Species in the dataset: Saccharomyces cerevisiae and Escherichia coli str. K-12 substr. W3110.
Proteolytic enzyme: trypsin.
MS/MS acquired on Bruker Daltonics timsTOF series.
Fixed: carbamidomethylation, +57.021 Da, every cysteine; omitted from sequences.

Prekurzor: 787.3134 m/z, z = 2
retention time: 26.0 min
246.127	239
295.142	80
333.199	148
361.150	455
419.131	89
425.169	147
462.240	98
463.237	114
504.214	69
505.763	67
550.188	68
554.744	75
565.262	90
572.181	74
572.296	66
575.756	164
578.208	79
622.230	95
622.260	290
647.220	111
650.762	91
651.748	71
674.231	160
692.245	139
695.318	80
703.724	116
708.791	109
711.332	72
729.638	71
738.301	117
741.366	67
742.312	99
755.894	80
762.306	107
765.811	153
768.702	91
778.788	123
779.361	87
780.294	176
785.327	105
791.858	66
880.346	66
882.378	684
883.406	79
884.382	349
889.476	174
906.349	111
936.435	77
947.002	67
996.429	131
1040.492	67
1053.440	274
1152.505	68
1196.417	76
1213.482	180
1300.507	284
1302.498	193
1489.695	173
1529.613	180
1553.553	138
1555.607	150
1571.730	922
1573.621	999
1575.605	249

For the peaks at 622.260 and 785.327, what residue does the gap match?
The interval measures 163.067 and matches tyrosine (Y), residue mass 163.063.

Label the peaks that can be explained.
462.240 y3, 622.260 y4, 785.327 y5, 882.378 y6, 996.429 y7, 1053.440 y8, 1213.482 y9, 1300.507 y10, 650.762 y10(2+), 361.150 b3, 578.208 b5, 692.245 b6, 674.231 b6-H2O, 246.127 a2, 778.788 precursor-NH3(2+), 1573.621 precursor, 419.131 int SCGN

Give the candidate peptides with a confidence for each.
CLSCGNPYCEWK (99%)

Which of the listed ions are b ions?
b3, b5 and b6.

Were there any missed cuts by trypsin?
None were missed.

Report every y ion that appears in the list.
y3, y4, y5, y6, y7, y8, y9 and y10.